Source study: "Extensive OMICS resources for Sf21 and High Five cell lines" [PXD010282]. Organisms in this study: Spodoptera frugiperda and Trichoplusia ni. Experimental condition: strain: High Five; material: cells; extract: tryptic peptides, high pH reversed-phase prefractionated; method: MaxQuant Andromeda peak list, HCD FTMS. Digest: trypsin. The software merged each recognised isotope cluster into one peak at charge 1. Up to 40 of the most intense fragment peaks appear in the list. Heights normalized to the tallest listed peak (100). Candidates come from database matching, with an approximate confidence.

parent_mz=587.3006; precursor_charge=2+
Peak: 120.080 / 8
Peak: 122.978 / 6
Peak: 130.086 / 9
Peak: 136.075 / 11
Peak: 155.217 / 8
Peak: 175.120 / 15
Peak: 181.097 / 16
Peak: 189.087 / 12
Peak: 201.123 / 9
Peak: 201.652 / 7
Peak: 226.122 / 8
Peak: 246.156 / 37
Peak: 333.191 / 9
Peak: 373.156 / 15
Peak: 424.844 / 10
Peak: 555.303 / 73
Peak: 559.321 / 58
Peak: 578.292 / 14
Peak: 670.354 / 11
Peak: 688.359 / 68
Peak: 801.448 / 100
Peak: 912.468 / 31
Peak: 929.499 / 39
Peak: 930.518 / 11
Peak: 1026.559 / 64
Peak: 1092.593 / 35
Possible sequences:
* M(ox)PQLEALEAR (confidence 99%)
PTMs: oxidation on M1; Molecular formula: C49H84N14O17S; Calculated monoisotopic mass: 1172.5860 Da; Precursor error: +0.6 ppm; Matched intensity: 75%; Cleavages seen: 7 of 9; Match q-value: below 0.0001
Matched peaks:
175.120  y1
181.097  b2-CH4SO
246.156  y2
373.156  b3
555.303  p-CH4SO²⁺
559.321  y5
578.292  p-H2O²⁺
670.354  y6-H2O
688.359  y6
801.448  y7
929.499  y8
1026.559  y9